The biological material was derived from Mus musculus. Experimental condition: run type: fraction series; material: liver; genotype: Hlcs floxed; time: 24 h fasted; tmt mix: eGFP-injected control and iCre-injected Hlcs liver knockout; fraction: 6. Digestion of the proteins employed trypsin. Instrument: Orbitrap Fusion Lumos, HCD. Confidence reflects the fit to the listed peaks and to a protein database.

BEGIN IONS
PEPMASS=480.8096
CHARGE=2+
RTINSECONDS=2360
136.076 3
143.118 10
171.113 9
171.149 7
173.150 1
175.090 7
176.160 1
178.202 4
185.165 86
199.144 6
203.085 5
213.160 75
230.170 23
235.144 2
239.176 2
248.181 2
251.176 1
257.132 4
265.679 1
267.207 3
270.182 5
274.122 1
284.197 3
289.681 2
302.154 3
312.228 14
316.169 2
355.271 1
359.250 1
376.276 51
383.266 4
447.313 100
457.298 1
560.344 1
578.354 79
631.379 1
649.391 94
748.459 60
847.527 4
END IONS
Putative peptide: IVVAMAK(tmt)
Assignment confidence: 99%
Modifications: a TMT 6/10/11-plex tag on K7 | Elemental formula: C41[13C]4H82N9[15N]O10S | Mass error: +0.6 ppm | Intensity explained: 95% | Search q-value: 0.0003 | Precursor neutral mass: 959.605 Da
Interpreted peaks: 143.118: int. VA-CO | 171.113: int. VA | 171.149: int. VV-CO | 175.090: int. AM-CO | 185.165: a2 | 199.144: int. VV | 203.085: int. AM | 213.160: b2 | 230.170: whole tag | 270.182: int. VVA | 274.122: int. AMA | 302.154: int. VAM | 312.228: b3 | 355.271: a4 | 359.250: y1-NH3 | 376.276: y1 | 383.266: b4 | 447.313: y2 | 560.344: y3-H2O | 578.354: y3 | 631.379: y4-H2O | 649.391: y4 | 748.459: y5 | 847.527: y6